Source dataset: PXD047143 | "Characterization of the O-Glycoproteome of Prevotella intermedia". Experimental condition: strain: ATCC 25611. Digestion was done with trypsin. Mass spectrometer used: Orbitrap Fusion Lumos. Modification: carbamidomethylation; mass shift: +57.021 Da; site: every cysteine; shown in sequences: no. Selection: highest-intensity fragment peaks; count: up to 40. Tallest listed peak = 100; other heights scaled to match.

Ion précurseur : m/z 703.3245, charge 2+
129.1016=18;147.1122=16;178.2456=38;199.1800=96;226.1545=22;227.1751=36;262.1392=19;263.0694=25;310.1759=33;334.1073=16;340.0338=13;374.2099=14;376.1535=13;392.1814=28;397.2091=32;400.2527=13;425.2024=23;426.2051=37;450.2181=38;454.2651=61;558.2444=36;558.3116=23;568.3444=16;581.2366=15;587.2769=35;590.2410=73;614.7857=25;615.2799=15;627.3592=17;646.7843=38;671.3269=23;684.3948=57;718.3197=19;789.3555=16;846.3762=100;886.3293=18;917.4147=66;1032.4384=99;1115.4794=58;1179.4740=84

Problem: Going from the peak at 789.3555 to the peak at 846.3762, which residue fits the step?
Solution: It works out to 57.0207, which fits glycine (G) (residue mass 57.0215).

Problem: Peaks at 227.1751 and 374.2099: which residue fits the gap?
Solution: It works out to 147.0348, which fits methionine (M) with oxidation (residue mass 147.0354).

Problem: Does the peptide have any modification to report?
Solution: Yes, it bears oxidation on M3.

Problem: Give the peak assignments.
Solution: [(129.1016, "y(1)-H2O"), (147.1122, "y(1)"), (199.1800, "a(2)"), (227.1751, "b(2)"), (262.1392, "y(2)"), (263.0694, "internal M[+15.9949]D"), (334.1073, "internal M[+15.9949]DA"), (374.2099, "b(3)"), (376.1535, "internal LM[+15.9949]D"), (450.2181, "y(4)"), (558.2444, "y(11)-CH4SO++"), (581.2366, "y(11)-H2O++"), (587.2769, "y(5)"), (590.2410, "y(11)++"), (614.7857, "y(12)-CH4SO++"), (646.7843, "y(12)++"), (671.3269, "prec-CH4SO++"), (718.3197, "y(6)"), (789.3555, "y(7)"), (846.3762, "y(8)"), (917.4147, "y(9)"), (1032.4384, "y(10)"), (1115.4794, "y(11)-CH4SO"), (1179.4740, "y(11)")]

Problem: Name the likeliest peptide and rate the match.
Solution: ILM[+15.9949]DAGAMHSTDK (confident, 99%)

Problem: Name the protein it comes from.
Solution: ATPase (CTM62_07185, A0A2D3L7F9), residues 36 to 48 (shared; other genes: 7).

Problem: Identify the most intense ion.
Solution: You are looking at y(8) at m/z 846.3762, which corresponds to the last 8 residues (GAMHSTDK), charge 1+.